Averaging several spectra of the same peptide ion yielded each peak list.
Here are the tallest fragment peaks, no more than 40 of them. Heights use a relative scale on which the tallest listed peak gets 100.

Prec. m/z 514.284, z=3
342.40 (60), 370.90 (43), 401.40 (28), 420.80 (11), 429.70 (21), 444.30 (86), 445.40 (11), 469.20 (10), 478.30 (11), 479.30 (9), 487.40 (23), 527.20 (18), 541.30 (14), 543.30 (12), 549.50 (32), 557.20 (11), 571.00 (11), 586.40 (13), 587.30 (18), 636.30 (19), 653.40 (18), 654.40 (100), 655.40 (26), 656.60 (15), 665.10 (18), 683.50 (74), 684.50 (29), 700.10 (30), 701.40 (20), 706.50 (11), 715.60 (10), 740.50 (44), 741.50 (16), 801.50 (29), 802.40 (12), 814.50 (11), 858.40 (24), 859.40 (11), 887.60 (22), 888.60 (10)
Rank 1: AAGDEPLFGPVLNIK
Conf.: confident, 99%
Mods: none; Elemental formula: C71H113N17O21; Explained intensity: 78%; Backbone bonds with an ion: 8 of 14; Protein: Enterobactin synthase component F (entF, P11454)
Peak annotations: 342.40 is y6++, 370.90 is y7++, 401.40 is b8++, 420.80 is b9-H2O++, 429.70 is b9++, 444.30 is y8++ or b5, 478.30 is b10++, 487.40 is y4, 541.30 is b6, 549.50 is y10++, 586.40 is y5, 654.40 is b7, 655.40 is b7 M+1, 683.50 is y6, 684.50 is y6 M+1, 700.10 is y13++, 740.50 is y7, 741.50 is y7 M+1, 801.50 is b8, 802.40 is b8 M+1, 858.40 is b9, 859.40 is b9 M+1, 887.60 is y8, 888.60 is y8 M+1

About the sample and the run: The specimen is from Escherichia coli. Fragmentation by CID. Low-resolution MS/MS; allow 0.5 m/z on fragment masses.